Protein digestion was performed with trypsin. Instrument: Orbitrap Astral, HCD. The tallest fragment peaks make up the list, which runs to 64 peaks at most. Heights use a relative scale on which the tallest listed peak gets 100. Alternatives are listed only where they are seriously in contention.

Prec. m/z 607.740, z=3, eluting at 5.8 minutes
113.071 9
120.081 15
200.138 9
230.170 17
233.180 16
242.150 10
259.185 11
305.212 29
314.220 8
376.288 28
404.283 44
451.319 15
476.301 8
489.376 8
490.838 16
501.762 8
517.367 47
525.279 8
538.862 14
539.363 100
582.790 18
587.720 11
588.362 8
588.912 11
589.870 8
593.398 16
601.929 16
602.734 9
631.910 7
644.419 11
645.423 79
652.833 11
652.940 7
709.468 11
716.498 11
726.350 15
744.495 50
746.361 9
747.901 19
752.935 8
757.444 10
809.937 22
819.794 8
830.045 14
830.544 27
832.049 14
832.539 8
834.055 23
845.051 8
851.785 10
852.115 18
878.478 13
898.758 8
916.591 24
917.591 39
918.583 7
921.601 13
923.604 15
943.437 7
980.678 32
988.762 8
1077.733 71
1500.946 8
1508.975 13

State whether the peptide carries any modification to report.
Yes, list a TMTpro tag on the N-terminus, a TMTpro tag on K7 and a TMTpro tag on K8.

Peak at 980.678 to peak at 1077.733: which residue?
Taking the difference yields 97.055, in agreement with proline (P), residue mass 97.053.

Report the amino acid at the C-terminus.
Lysine, i.e. K.

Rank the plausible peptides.
[TMTpro]-VIQVPPK[TMTpro]K[TMTpro]
Reliability: 99%

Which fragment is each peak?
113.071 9 n/a
120.081 15 n/a
200.138 9 n/a
230.170 17 n/a
233.180 16 n/a
242.150 10 int. IQ
259.185 11 n/a
305.212 29 tag ion
314.220 8 n/a
376.288 28 a1
404.283 44 b1
451.319 15 y1
476.301 8 n/a
489.376 8 a2
490.838 16 y3(2+)
501.762 8 n/a
517.367 47 b2
525.279 8 n/a
538.862 14 n/a
539.363 100 y4(2+)
582.790 18 n/a
587.720 11 n/a
588.362 8 n/a
588.912 11 y5(2+)
589.870 8 n/a
593.398 16 n/a
601.929 16 n/a
602.734 9 n/a
631.910 7 n/a
644.419 11 y6-NH3(2+)
645.423 79 b3
652.833 11 n/a
652.940 7 y6(2+)
709.468 11 y7(2+)
716.498 11 a4
726.350 15 n/a
744.495 50 b4
746.361 9 n/a
747.901 19 n/a
752.935 8 n/a
757.444 10 n/a
809.937 22 n/a
819.794 8 n/a
830.045 14 n/a
830.544 27 n/a
832.049 14 n/a
832.539 8 n/a
834.055 23 n/a
845.051 8 n/a
851.785 10 n/a
852.115 18 n/a
878.478 13 n/a
898.758 8 n/a
916.591 24 n/a
917.591 39 n/a
918.583 7 n/a
921.601 13 n/a
923.604 15 n/a
943.437 7 n/a
980.678 32 y3
988.762 8 n/a
1077.733 71 y4
1500.946 8 n/a
1508.975 13 n/a

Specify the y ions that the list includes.
y1, y3, y4, y5, y6 and y7.

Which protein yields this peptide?
Methanethiol oxidase (SELENBP1, Q13228), residues 290 to 297.

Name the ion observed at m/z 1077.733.
Identity of m/z 1077.733: y4 - the last 4 residues (PPKK), charge 1+.